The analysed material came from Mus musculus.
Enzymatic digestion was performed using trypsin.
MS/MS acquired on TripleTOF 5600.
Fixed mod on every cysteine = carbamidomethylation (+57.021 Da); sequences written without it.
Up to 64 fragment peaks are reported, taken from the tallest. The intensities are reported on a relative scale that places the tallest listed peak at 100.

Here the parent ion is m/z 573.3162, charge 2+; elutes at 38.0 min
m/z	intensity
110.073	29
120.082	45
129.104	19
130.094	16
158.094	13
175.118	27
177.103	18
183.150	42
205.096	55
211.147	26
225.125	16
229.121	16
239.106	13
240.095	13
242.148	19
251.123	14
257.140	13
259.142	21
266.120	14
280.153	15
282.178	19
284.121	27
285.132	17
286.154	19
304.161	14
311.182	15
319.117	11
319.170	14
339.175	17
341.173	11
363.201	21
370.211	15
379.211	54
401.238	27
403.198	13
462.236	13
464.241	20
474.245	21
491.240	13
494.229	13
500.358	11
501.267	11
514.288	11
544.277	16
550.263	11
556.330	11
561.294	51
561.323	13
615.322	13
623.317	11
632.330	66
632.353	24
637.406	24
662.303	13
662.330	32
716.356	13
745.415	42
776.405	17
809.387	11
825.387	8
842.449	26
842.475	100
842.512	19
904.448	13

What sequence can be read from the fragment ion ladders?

The neutral mass of the precursor (m/z 573.3162, 2+) is 1144.618 Da.

y ladder, starting at 19.018 for water plus a proton, read from the C-terminus:
y1 175.118: +156.100 = R
y3 363.201: +188.083 = a gap that fits S + T (order open)
y4 464.241: +101.040 = T
y5 561.294: +97.053 = P
y6 632.330: +71.036 = A
y7 745.415: +113.085 = L/I
y8 842.475: +97.060 = P
Last y -> MH+ (whole peptide): 303.15 = a gap that fits F + R, or M(+15.99) + R (order open)

Starting from a proton (1.007), the b series reads from the N-terminus:
b2 205.096: +204.089 = a gap that fits F + G (order open)
b3 304.161: +99.065 = V

Together the steps give (204.089 Da)VPLAPT(188.083 Da)R, with each open stretch written as its mass. I and L are not distinguished.

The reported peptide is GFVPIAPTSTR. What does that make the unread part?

The gap of 204.089 is GF, calculated 204.090.
The gap of 188.083 is ST, calculated 188.080.
The peptide's calculated mass is 1144.624 Da.

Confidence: firm, 99%
Interpreted peaks: imm F 120.082, y1-17 158.094, y1 175.118, a2 177.103, b2 205.096, y2-17 259.142, internal PIA 282.178, b3-18 286.154, b3 304.161, y3 363.201, y4 464.241, y5-17 544.277, y5 561.294, y6 632.330, y7 745.415, y8 842.475